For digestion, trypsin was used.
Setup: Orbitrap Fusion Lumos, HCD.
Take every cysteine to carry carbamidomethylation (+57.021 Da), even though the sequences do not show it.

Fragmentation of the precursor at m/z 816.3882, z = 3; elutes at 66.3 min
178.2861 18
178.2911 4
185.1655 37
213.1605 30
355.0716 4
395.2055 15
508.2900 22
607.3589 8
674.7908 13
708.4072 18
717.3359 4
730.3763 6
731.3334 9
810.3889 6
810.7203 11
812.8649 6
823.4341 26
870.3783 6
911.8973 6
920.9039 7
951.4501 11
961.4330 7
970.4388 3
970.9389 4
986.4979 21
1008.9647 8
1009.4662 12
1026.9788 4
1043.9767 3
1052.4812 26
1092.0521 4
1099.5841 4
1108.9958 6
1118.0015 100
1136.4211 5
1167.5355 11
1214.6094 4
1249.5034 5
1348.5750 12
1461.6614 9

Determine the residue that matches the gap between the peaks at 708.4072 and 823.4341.
The difference is 115.0269, which corresponds to aspartate (D), residue mass 115.0269.

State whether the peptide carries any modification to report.
Modifications to report: none.

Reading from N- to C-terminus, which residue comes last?
It is arginine (R).

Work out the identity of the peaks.
395.2055 [y3], 508.2900 [y4], 607.3589 [y5], 708.4072 [y6], 823.4341 [y7], 986.4979 [y8], 1099.5841 [y9], 1214.6094 [y10], 951.4501 [y16++], 1008.9647 [y17++], 1052.4812 [y18++], 1118.0015 [y19++], 1167.5355 [y20++], 213.1605 [b2], 1348.5750 [b12], 674.7908 [b12++], 1461.6614 [b13], 731.3334 [b13++], 812.8649 [b14++], 870.3783 [b15++], 920.9039 [b16++], 970.4388 [b17++], 1026.9788 [b18++], 1043.9767 [y18-NH3++], 1108.9958 [y19-H2O++], 911.8973 [b16-H2O++], 961.4330 [b17-H2O++], 185.1655 [a2], 810.3889 [p-H2O+++], 810.7203 [p-NH3+++], 970.9389 [b17++ M+1], 1009.4662 [y17++ M+1]

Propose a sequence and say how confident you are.
IVMSDAERTDDDLYDTVIGYR, 99%

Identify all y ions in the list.
y3, y4, y5, y6, y7, y8, y9, y10, y16, y17, y18, y19 and y20.

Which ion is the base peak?
The ion observed at m/z 1118.0015 is y19++. It represents the last 19 residues (MSDAERTDDDLYDTVIGYR), charge 2+.